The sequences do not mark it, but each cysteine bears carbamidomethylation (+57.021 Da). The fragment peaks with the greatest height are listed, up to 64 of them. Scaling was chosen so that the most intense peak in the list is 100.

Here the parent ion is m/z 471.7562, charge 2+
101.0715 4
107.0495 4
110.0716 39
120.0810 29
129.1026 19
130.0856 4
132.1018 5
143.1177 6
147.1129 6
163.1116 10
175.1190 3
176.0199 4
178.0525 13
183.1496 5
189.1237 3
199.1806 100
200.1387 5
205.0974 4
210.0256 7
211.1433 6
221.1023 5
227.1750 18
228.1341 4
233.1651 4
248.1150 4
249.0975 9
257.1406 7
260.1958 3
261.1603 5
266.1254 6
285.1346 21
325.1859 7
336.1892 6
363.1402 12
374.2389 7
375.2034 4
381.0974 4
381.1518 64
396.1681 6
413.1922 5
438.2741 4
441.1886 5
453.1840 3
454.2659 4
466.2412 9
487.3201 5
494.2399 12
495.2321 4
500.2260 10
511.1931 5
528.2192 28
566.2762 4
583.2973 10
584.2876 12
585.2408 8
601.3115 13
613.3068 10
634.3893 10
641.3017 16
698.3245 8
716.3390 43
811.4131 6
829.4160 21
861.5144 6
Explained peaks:
* 101.07 = imm. Q
* 110.07 = imm. H
* 120.08 = imm. F
* 132.10 = y1
* 189.12 = y2
* 199.18 = a2
* 205.10 = int(FG)
* 227.18 = b2
* 257.14 = int(HF-28)
* 266.13 = int(QH)
* 285.13 = int(HF)
* 336.19 = y3
* 381.15 = int(DQH)
* 413.19 = int(QHF)
* 494.24 = int(LDQH)
* 528.22 = int(DQHF)
* 584.29 = y5-17
* 601.31 = y5
* 698.32 = y6-18
* 716.34 = y6
* 811.41 = b7
* 829.42 = y7
Best match: LLDQHFGL
Posterior probability: 99%
Modified residues: none
Calculated mass: 941.4971 Da
Explained intensity: 62%
Bonds covered: 6 of 7
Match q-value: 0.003
Neutral mass: 941.498 Da
Peptide ends: one end was not made by the enzyme
Order not fixed by the main ion series: Q4-H5

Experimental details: Digest: trypsin. Tandem mass spectra were obtained on Q Exactive by means of HCD fragmentation.